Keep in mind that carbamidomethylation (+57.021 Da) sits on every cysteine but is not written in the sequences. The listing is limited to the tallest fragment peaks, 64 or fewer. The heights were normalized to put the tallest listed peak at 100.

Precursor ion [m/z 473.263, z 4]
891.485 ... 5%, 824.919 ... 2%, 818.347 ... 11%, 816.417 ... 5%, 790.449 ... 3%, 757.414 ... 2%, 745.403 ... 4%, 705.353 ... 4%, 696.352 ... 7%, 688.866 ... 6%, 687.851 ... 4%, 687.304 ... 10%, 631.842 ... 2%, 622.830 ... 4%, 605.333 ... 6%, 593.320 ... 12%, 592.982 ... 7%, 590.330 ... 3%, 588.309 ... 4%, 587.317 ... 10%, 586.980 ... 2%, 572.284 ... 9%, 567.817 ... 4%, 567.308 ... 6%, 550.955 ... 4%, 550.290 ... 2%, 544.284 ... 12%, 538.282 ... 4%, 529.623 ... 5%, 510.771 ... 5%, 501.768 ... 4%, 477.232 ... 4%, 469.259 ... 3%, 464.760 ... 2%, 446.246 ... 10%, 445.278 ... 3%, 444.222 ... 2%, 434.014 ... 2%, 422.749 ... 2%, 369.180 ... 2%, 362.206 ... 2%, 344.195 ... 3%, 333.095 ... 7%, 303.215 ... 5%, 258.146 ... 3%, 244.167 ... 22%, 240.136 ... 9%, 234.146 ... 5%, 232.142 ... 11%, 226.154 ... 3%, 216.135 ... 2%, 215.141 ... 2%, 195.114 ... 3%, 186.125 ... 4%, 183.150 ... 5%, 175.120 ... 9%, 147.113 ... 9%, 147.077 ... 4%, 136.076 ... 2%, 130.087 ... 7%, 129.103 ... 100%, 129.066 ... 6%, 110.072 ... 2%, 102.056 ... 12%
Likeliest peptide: LKEKEELETGKKDQSK
P(correct): 99%
PTMs: none
Elemental formula: C80H140N22O30
Monoisotopic mass: 1889.0106 Da
Share of listed intensity explained: 56%
Cleavages seen: 13 of 15
Neutral mass: 1889.023 Da
Order taken from the database: E3-K4, G10-K11
Interpreted peaks: {"147.11": "y(1)", "234.15": "y(2)", "362.21": "y(3)", "477.23": "y(4)", "605.33": "y(5)", "790.45": "y(7)", "891.49": "y(8)", "446.25": "y(8)^2", "510.77": "y(9)^2", "567.31": "y(10)^2", "631.84": "y(11)^2", "696.35": "y(12)^2", "824.92": "y(14)^2", "550.29": "y(14)^3", "592.98": "y(15)^3", "757.41": "b(6)", "129.10": "y(1)-18", "130.09": "y(1)-17", "216.14": "y(2)-18", "344.20": "y(3)-18", "587.32": "y(5)-18", "588.31": "y(5)-17", "501.77": "y(9)-18^2", "622.83": "y(11)-18^2", "687.85": "y(12)-17^2", "816.42": "y(14)-17^2", "102.06": "imm. E", "593.32": "y(15)^3 isotope"}

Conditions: Organism: Homo sapiens. Recorded for this sample: material: cell line; strain: OVCA433. Protein digestion was performed with trypsin. Note that fragmentation was by HCD.